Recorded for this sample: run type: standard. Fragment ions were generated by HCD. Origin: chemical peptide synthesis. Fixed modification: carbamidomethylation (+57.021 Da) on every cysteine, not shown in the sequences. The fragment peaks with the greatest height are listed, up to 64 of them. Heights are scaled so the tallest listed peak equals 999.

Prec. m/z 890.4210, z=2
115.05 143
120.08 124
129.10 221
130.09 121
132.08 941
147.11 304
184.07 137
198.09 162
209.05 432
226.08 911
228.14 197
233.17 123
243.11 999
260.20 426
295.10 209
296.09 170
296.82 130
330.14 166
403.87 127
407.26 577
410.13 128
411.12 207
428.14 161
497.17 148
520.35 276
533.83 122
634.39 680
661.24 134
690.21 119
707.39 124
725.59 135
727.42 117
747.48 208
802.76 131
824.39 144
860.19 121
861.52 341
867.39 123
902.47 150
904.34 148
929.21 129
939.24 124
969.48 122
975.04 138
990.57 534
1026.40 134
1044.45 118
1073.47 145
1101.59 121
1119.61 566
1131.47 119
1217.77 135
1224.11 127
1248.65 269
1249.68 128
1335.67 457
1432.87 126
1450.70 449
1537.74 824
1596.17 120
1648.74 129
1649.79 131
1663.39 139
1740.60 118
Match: NQSDSEEENINLFIK
Assignment confidence: 0.99
Modifications: none | Formula: C75H118N20O30 | Theoretical neutral mass: 1778.8323 Da | Mass error: -2.7 ppm | Intensity explained: 59% | Order taken from the database: N1-Q2
Labelled peaks: 243.11: b2, 226.08: b2-NH3, 1537.74: y13, 634.39: y5, 407.26: y3, 1119.61: y9, 990.57: y8, 1335.67: y11, 1450.70: y12, 260.20: y2, 861.52: y7, 147.11: y1, 520.35: y4, 1248.65: y10, 129.10: y1-H2O, 747.48: y6, 228.14: int NI, 330.14: b3, 428.14: b4-NH3, 824.39: y14-H2O++, 661.24: b6, 1648.74: y14-NH3, 120.08: immonium F, 1101.59: y9-H2O, 130.09: y1-NH3